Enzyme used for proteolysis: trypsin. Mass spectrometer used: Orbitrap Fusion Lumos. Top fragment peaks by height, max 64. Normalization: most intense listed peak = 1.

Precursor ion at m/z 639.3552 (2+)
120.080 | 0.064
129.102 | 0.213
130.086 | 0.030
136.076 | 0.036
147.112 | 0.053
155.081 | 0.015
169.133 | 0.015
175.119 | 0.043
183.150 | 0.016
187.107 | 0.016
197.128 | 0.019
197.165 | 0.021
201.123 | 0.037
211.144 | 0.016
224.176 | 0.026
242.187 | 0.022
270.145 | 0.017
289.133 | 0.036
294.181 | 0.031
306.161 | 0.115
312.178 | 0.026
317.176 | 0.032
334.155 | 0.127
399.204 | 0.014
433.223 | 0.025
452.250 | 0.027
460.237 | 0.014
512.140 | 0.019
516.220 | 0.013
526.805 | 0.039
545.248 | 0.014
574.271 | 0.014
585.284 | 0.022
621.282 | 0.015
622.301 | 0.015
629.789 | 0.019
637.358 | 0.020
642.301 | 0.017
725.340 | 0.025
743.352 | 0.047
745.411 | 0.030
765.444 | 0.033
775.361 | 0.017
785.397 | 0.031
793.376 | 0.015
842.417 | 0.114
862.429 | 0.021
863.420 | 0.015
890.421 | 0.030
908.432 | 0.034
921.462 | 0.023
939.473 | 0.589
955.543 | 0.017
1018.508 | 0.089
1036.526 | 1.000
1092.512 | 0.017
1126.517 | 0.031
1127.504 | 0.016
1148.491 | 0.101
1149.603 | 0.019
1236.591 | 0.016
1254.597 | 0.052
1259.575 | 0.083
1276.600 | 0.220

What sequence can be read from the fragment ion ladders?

With m/z 639.3552 and charge 2+, the precursor has a neutral mass of 1276.696 Da.

y series, reading in from the C-terminus, initial value water plus a proton (19.018):
y1 147.112: +128.094 = K
y2 294.181: +147.069 = F
y4 452.250: +158.069 = a gap that may be A + S, or G + T (this step gives no order)
y6 785.397: +333.147 = a gap that may be F + W (this step gives no order)
y7 842.417: +57.020 = G
y8 939.473: +97.056 = P
y9 1036.526: +97.053 = P
y10 1149.603: +113.077 = L/I
End of the y ladder to MH+: 128.10 = K

Partial sequence: KLPPG{333.147}{158.069}FK. I and L are not distinguished.

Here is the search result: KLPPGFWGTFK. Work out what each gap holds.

- FW: calculated 333.148, observed 333.147
- GT: calculated 158.069, observed 158.069
Calculated mass 1276.697 Da; observed 1276.696 Da.

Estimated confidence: firm
Peak annotations:
120.080: imm. F
129.102: y1-H2O
130.086: y1-NH3
147.112: y1
155.081: int PG
183.150: int LP-CO
211.144: int LP
224.176: b2-H2O
242.187: b2
294.181: y2
306.161: int FW-CO
312.178: b6-NH3++
334.155: int FW
399.204: int PPGF
452.250: y4
545.248: int PGFWG
585.284: int PPGFW
642.301: int PPGFWG
785.397: y6
842.417: y7
921.462: y8-H2O
939.473: y8
1018.508: y9-H2O
1036.526: y9
1149.603: y10